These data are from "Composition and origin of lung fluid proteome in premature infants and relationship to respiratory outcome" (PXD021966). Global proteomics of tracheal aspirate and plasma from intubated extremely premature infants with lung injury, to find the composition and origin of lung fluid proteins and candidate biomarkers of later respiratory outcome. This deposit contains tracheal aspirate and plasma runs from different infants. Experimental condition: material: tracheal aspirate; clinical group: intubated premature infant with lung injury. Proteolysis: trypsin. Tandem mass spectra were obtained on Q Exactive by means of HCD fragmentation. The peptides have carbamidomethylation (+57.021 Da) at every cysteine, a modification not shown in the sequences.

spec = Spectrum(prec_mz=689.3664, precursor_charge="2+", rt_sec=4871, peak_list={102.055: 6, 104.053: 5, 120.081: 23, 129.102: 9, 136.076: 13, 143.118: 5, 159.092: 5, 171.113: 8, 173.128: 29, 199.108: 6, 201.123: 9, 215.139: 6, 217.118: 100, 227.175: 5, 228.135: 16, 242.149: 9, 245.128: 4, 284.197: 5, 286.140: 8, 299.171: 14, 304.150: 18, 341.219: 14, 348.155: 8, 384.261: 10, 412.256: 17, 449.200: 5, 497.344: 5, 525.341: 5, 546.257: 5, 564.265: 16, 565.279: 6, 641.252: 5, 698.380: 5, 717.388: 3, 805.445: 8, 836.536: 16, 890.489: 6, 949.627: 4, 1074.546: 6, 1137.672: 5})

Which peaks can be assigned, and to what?
217.118 -> y2 | 304.150 -> y3 | 412.256 -> b5 | 564.265 -> y5 | 341.219 -> b4 | 136.076 -> Imm-Y | 384.261 -> a5 | 242.149 -> int(LGA) | 348.155 -> int(PYS) | 171.113 -> b2 | 286.140 -> y3-H2O | 102.055 -> y1-H2O | 215.139 -> int(LT) | 199.108 -> y2-H2O | 143.118 -> a2 | 525.341 -> b6 | 497.344 -> a6 | 546.257 -> y5-H2O | 284.197 -> b3 | 227.175 -> int(LL) | 449.200 -> y4-H2O

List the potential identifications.
GLLGALTSTPYSPT (99%)